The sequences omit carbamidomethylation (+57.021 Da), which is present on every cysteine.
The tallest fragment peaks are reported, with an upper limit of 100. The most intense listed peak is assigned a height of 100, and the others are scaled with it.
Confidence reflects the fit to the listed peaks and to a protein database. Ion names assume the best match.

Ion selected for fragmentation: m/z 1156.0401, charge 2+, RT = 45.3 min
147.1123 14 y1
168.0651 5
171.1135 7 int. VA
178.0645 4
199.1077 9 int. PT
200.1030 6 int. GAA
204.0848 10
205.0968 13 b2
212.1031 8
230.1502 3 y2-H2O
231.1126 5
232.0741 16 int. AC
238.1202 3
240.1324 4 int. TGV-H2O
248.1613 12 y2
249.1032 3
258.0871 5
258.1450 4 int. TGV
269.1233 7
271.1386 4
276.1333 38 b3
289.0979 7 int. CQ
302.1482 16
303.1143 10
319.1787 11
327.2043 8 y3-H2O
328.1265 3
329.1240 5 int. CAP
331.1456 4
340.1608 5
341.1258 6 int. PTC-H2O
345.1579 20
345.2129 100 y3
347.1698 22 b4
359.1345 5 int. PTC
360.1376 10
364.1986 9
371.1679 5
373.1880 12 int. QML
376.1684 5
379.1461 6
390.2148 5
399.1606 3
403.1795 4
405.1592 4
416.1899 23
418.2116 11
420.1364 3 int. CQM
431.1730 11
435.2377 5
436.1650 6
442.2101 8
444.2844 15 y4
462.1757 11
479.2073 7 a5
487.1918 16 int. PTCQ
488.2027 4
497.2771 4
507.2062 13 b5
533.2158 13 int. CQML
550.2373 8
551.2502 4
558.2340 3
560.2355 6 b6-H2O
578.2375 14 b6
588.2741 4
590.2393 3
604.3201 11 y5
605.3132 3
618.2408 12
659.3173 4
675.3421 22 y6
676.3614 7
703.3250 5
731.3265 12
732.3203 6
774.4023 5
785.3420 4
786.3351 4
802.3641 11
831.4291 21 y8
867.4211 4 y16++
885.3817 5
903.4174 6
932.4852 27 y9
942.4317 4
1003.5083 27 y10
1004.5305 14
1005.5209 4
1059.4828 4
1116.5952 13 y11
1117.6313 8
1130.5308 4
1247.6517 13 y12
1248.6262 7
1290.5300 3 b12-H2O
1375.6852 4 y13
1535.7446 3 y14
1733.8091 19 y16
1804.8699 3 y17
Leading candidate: FGAACAPTCQMLATGVACVPTK
Assignment confidence: 99%
Modified residues: only the fixed ones
Elemental formula: C97H159N27O30S4
Precursor error: +1.2 ppm
Bond coverage: 18 of 21
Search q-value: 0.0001
Protein: Mucin-6 (MUC6, Q6W4X9)
Taxon: Homo sapiens
Measured neutral mass: 2310.066 Da

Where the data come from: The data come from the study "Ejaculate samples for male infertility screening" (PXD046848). Biological source: Homo sapiens. Sample conditions: material: seminal plasma; clinical group: healthy normozoospermic fertile. The peptides come from proteins digested with trypsin. Spectra were acquired on Q Exactive HF.